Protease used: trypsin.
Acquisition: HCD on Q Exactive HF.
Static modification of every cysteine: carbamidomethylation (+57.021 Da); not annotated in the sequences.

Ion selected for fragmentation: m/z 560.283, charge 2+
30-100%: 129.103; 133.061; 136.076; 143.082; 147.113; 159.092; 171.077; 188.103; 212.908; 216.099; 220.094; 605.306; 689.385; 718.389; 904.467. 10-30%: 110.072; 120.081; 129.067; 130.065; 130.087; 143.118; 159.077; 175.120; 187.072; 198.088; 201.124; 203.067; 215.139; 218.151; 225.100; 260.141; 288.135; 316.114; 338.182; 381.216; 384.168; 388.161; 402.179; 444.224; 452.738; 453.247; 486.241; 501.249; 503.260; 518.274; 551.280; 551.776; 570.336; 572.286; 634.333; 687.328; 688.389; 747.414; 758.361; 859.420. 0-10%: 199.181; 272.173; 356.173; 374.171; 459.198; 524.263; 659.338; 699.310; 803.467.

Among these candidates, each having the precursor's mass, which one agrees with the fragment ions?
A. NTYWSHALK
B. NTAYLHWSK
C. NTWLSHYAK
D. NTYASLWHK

It's C: NTWLSHYAK. b and y ions with a match: 5 for A, 5 for B, 11 for C and 5 for D.

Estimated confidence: 99%
Ion assignments:
- y1, 147.113
- y2, 218.151
- y3, 381.216
- y4, 518.274
- y5, 605.306
- y6, 718.389
- y7, 904.467
- y7++, 452.738
- y8++, 503.260
- b2, 216.099
- b3, 402.179
- y1-H2O, 129.103
- y1-NH3, 130.087
- y2-NH3, 201.124
- y4-NH3, 501.249
- y7-NH3++, 444.224
- b2-H2O, 198.088
- b3-H2O, 384.168
- a2, 188.103
- precursor-H2O++, 551.280
- precursor-NH3++, 551.776
- int(SH), 225.100
- int(TW-CO), 260.141
- int(TW), 288.135
- int(LSH), 338.182
- int(SHY), 388.161
- int(SHYA), 459.198
- int(WLSH), 524.263
- Imm-H, 110.072
- Imm-Y, 136.076
- Imm-W, 159.092